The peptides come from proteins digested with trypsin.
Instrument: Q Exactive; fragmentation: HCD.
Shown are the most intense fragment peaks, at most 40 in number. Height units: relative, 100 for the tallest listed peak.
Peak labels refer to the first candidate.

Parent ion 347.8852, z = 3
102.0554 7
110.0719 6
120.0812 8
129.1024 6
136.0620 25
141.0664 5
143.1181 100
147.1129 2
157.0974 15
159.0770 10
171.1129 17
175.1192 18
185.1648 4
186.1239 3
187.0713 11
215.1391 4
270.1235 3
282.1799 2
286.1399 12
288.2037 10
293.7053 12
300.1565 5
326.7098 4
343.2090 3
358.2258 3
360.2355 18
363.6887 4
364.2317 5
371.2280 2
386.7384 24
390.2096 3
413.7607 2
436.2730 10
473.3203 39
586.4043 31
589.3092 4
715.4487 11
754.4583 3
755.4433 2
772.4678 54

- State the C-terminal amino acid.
  R, that is, arginine.

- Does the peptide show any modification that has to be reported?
  Yes - carbamidomethylation on K8.

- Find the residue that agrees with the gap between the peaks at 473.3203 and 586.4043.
  Delta = 113.0840; match: leucine or isoleucine (L/I) (residue mass 113.0841).

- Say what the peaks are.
  - y(1), 175.1192
- y(2), 360.2355
- y(3), 473.3203
- y(4), 586.4043
- y(4)++, 293.7053
- y(5), 715.4487
- y(5)++, 358.2258
- y(6), 772.4678
- y(6)++, 386.7384
- y(7)++, 436.2730
- b(2), 171.1129
- y(2)-NH3, 343.2090
- y(6)-H2O, 754.4583
- y(6)-NH3, 755.4433
- a(2), 143.1181
- internal VG-CO, 129.1024
- internal VG, 157.0974
- internal GE-CO, 159.0770
- internal GE, 187.0713
- internal VGE, 286.1399
- internal GEI, 300.1565
- Imm-E, 102.0554

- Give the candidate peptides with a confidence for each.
  GLVGEIIK[+57.0215]R - 0.90

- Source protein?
  Nucleoside diphosphate kinase (O57535, Gallus gallus), residues 20 to 28 (shared; other genes: 25).

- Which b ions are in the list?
  b2.